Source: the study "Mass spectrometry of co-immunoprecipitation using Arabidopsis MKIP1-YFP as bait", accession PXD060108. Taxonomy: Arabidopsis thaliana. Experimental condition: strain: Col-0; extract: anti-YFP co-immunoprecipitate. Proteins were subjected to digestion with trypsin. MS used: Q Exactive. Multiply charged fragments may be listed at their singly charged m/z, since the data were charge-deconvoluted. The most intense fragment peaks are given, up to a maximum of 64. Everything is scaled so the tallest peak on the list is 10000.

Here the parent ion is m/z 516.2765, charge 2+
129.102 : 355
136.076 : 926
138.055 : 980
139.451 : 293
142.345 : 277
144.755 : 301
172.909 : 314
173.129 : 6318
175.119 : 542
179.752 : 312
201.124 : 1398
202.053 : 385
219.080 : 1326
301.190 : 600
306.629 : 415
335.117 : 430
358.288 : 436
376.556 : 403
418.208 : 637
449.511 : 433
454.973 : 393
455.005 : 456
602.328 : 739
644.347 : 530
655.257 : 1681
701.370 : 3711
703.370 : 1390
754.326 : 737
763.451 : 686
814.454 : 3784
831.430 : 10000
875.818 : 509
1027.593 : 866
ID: TVGATALNER, probability 99%
Mods: none; Elemental formula: C42H74N14O16; Error: -2.2 ppm; Bond coverage: 5 of 9; Neutral mass: 1030.538 Da; Stretches of unproven order: T1-V2, G3-A4, A6-L7, N8-E9
Fragment matches:
175.119	y1+
418.208	y3+
602.328	y5+
703.370	y6+
831.430	y8+
201.124	b2+
173.129	a2+